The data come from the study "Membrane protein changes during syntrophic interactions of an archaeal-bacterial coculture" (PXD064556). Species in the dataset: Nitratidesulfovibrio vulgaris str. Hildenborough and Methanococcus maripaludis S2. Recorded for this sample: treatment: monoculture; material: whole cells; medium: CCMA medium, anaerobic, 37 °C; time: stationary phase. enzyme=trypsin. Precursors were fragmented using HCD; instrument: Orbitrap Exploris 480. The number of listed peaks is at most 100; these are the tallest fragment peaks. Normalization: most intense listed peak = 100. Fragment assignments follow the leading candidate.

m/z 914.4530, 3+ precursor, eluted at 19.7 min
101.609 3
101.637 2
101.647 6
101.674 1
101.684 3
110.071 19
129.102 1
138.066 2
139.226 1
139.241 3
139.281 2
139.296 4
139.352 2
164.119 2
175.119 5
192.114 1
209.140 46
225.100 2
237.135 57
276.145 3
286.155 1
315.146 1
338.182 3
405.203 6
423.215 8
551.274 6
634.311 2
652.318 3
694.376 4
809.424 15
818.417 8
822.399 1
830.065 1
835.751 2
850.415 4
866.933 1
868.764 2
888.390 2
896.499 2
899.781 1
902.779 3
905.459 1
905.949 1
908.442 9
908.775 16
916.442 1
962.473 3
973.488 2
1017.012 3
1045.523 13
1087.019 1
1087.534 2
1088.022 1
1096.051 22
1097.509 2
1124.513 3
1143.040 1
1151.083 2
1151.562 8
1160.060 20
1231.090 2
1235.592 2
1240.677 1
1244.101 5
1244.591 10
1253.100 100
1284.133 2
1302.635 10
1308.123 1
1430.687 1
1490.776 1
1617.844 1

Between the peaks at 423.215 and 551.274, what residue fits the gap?
The spacing of 128.059 matches glutamine (Q), whose residue mass is 128.059.

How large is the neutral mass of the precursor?
2740.337 Da, i.e. (m/z − 1.00728) × 3.

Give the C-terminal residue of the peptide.
The residue is arginine (R).

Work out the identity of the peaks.
y1: 175.119
y6: 818.417
y11++: 694.376
y13: 1617.844
y13++: 809.424
y14++: 866.933
y16++: 973.488
y17++: 1017.012
y18++: 1045.523
y19++: 1096.051
y20++: 1160.060
y21++: 1253.100
y22++: 1302.635
y22+++: 868.764
b2: 237.135
b3: 423.215
b4: 551.274
b4++: 276.145
b5: 652.318
b10: 1124.513
b17++: 962.473
b22++: 1284.133
y2-H2O: 286.155
y19-H2O++: 1087.019
y19-NH3++: 1087.534
y20-H2O++: 1151.083
y20-NH3++: 1151.562
y21-H2O++: 1244.101
y21-NH3++: 1244.591
b3-H2O: 405.203
b5-H2O: 634.311
a2: 209.140
p-H2O+++: 908.442
p-NH3+++: 908.775
int(WQ): 315.146
imm. H: 110.071

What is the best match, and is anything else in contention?
HVWQTGSNVDTEKGRLDITHYER
P(correct): 99%
Runners-up: none